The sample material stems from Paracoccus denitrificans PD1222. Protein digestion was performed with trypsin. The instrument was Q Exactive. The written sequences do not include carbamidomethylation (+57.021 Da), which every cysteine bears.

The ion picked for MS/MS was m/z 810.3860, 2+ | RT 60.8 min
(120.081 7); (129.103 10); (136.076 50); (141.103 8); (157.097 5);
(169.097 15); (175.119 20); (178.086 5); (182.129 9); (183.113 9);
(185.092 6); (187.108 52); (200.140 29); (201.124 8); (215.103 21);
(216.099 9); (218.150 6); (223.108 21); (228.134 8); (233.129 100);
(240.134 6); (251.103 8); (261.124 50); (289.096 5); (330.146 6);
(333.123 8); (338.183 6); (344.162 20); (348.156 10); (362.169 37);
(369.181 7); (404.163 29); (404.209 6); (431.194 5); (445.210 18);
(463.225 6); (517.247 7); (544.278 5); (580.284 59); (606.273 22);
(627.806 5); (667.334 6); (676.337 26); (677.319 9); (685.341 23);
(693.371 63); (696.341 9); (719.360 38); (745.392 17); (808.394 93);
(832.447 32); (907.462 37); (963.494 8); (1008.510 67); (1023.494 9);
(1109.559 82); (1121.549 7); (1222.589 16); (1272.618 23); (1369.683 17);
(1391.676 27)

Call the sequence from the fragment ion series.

Taking the precursor at m/z 810.3860 with its charge of 2+, we get a neutral mass of 1618.757 Da.

Reading from the C-terminal end, the y series starts at water plus a proton (19.018):
y1 175.119: +156.101 = R
y2 338.183: +163.064 = Y
y? 580.284: +242.101 = maybe N + Q; order not shown
y? 693.371: +113.087 = L/I
y? 808.394: +115.023 = D
y? 907.462: +99.068 = V
y? 1008.510: +101.048 = T
y? 1109.559: +101.049 = T
y? 1272.618: +163.059 = Y
y? 1369.683: +97.065 = P
What remains between the final y ion and the whole peptide (MH+)? 250.08 = maybe S + Y; order not shown

b series | from N-terminus | start H+ (1.007):
b2 251.103: +250.096 = maybe S + Y; order not shown
b3 348.156: +97.053 = P

Together the steps give <250.096>PYTTVDL<242.101>YR, with each open stretch written as its mass. Leu and Ile weigh the same, so both are written L.

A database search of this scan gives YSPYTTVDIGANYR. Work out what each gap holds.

Gap 250.096 -> YS (250.095)
Gap 242.101 -> GAN (242.102)
The whole peptide comes to 1618.763 Da, against 1618.757 measured.

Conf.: high
Ions assigned: 175.119 y1; 338.183 y2; 580.284 y5; 693.371 y6; 808.394 y7; 907.462 y8; 1008.510 y9; 1109.559 y10; 1272.618 y11; 1369.683 y12; 685.341 y12(2+); 251.103 b2; 348.156 b3; 676.337 y6-NH3; 627.806 y11-H2O(2+); 330.146 b3-H2O; 223.108 a2; 157.097 SP-CO internal; 183.113 TV-H2O internal; 185.092 SP internal; 187.108 VD-CO internal; 201.124 TV internal; 215.103 VD internal; 233.129 PY-CO internal; 261.124 PY internal; 344.162 PYT-H2O internal; 362.169 PYT internal; 677.319 PYTTVD internal; 136.076 Y immonium